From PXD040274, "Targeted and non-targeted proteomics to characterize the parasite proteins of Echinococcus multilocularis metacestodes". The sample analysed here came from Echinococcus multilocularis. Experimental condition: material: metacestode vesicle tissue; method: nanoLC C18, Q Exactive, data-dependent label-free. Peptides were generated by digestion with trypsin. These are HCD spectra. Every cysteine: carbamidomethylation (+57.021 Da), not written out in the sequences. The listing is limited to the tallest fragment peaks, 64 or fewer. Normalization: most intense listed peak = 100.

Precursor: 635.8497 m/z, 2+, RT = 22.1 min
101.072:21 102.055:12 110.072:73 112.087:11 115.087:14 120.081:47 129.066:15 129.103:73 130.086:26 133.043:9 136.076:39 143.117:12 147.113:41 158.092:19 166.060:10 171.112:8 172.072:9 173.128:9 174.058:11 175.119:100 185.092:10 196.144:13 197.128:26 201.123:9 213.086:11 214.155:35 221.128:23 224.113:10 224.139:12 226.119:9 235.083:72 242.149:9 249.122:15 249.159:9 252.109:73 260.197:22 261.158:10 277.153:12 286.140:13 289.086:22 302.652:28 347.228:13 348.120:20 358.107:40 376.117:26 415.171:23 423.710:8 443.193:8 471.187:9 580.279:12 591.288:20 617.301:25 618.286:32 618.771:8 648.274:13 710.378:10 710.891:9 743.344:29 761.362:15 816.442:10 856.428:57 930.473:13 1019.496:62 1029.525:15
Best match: QIVNGTNHFLK (99%)
Elemental formula: C57H91N17O16
Bonds covered: 5 of 10
Protein match: Cystatin B Stefin B (EmuJ_000159200, A0A087VZV0)
Taxon: Echinococcus multilocularis
Measured neutral mass: 1269.685 Da
Order taken from the database: Q1-I2, G5-F9
Fragment annotation:
a1+	101.072
imm H	110.072
imm F	120.081
y1-H2O+	129.103
y1-NH3+	130.086
y1+	147.113
a2+	214.155
b2-H2O+	224.139
b2+	242.149
y2+	260.197
b8-H2O++	423.710
y7+	816.442
y8+	930.473